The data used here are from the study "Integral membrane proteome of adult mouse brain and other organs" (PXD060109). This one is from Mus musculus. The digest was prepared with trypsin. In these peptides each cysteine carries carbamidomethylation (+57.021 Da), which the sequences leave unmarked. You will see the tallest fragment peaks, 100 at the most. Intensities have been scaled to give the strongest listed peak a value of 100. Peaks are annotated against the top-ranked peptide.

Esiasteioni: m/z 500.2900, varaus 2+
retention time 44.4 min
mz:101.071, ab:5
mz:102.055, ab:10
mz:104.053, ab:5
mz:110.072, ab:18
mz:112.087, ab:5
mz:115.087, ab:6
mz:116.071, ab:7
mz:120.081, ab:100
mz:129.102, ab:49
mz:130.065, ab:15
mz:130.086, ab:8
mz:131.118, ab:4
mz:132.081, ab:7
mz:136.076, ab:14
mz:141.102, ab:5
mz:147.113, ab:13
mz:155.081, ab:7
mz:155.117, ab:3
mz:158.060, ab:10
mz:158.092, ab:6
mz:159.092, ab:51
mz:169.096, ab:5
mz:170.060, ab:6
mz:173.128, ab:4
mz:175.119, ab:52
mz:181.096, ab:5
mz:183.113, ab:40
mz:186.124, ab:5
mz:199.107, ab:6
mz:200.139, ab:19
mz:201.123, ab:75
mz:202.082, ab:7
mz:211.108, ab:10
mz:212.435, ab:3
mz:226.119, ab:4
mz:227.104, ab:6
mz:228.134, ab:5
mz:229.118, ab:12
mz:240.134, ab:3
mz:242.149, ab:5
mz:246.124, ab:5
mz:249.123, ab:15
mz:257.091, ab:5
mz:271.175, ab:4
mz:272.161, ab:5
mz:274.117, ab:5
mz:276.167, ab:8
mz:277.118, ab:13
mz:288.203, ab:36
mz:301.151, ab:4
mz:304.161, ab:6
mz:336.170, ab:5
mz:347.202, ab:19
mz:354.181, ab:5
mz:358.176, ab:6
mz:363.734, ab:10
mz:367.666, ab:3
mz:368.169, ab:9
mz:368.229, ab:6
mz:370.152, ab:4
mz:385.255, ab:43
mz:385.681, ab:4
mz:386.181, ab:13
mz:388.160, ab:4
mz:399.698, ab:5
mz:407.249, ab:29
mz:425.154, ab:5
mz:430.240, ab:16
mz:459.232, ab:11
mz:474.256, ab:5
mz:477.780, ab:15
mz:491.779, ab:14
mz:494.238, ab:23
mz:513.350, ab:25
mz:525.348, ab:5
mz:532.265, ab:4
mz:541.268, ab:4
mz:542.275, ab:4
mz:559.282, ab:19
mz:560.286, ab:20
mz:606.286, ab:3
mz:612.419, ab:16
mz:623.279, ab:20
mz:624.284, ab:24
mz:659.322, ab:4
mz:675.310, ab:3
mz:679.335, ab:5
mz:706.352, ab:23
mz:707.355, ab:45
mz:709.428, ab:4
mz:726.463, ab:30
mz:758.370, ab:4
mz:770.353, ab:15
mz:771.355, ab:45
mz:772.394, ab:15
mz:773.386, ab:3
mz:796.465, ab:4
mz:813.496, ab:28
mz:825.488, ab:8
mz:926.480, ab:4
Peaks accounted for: 112.087 [immonium R-NH3]; 158.092 [y1-NH3]; 159.092 [immonium W]; 175.119 [y1]; 246.124 [a2]; 271.175 [y2-NH3]; 274.117 [b2]; 288.203 [y2]; 301.151 [int SNV]; 363.734 [y6^2+]; 368.229 [y3-NH3]; 370.152 [b3-H2O]; 385.255 [y3]; 388.160 [b3]; 407.249 [y7^2+]; 491.779 [precursor-NH3^2+]; 513.350 [y4]; 612.419 [y5]; 709.428 [y6-NH3]; 726.463 [y6]; 796.465 [y7-NH3]; 813.496 [y7]
Best hit: WSNVKPIR
How sure: 99%
Molecular formula: C46H74N14O11; Calculated monoisotopic mass: 998.5661 Da; Bonds covered: 7 of 7; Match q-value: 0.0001; Source protein: Integrin alpha-6 (Itga6, Q61739); Position in protein: 361-368